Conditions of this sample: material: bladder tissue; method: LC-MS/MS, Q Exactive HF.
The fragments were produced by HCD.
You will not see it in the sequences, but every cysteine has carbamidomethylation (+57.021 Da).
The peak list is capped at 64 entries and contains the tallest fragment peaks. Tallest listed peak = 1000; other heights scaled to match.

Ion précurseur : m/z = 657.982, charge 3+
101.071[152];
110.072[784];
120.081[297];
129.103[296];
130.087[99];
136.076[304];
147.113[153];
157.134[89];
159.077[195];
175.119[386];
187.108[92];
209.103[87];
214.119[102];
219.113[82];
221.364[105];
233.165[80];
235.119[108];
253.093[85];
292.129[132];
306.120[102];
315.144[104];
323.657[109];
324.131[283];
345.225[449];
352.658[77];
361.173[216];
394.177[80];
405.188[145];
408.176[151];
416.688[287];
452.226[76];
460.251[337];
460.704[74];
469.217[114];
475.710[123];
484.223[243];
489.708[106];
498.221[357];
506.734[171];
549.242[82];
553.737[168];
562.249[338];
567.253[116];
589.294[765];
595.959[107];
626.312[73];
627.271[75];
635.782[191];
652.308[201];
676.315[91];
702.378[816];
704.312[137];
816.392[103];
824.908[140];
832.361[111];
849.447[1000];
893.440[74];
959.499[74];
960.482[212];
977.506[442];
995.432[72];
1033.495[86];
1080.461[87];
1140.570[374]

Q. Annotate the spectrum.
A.
y1+ 175.119
y3+ 345.225
y4+ 460.251
y5+ 589.294
y6+ 702.378
y7+ 849.447
y8+ 977.506
y9+ 1140.570
y13++ 824.908
y14++ 893.440
y14+++ 595.959
b3+ 324.131
b4+ 452.226
b5+ 567.253
b6+ 704.312
b6++ 352.658
b7++ 416.688
b8+ 995.432
b8++ 498.221
b9++ 562.249
b10++ 635.782
y8-H2O+ 959.499
y8-NH3+ 960.482
y13-NH3++ 816.392
b3-H2O+ 306.120
b5-H2O+ 549.242
b7-NH3++ 408.176
b8-NH3++ 489.708
b9-NH3++ 553.737
b10-NH3++ 627.271
a2+ 159.077
a6+ 676.315
p-NH3+++ 652.308
int(AH) 209.103
int(DH) 253.093
int(QY) 292.129
immonium Q 101.071
immonium H 110.072
immonium F 120.081
immonium Y 136.076

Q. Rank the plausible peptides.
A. N[Deamidated]AHKDHQYQFLEDAVR 99%